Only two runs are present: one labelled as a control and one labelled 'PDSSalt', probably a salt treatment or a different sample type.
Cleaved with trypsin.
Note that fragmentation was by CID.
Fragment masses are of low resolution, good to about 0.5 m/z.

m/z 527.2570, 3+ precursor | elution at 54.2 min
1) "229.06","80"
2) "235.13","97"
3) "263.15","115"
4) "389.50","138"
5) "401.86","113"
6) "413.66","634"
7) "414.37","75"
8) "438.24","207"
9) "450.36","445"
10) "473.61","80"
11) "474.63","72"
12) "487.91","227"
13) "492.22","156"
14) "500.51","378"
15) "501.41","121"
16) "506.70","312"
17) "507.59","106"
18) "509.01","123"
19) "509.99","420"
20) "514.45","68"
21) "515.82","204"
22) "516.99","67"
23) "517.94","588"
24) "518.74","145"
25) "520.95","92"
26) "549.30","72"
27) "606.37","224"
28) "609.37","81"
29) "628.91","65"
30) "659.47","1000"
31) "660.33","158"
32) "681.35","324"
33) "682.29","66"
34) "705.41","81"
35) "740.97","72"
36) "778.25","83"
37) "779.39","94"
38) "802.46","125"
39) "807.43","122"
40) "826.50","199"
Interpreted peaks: 606.37 [y6], 705.41 [y7], 802.46 [y8], 401.86 [y8^2+], 450.36 [y9^2+], 681.35 [b5], 778.25 [b6], 438.24 [b7^2+], 487.91 [b8^2+], 682.29 [b5 isotope]
Candidates, best first:
- RFDM[+15.9949]DPPVGPFGTK	90%
Elemental formula: C71H106N18O21S
Precursor error: -0.6 ppm
Share of listed intensity explained: 24%
Bonds covered: 4 of 13
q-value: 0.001
Neutral mass: 1578.749 Da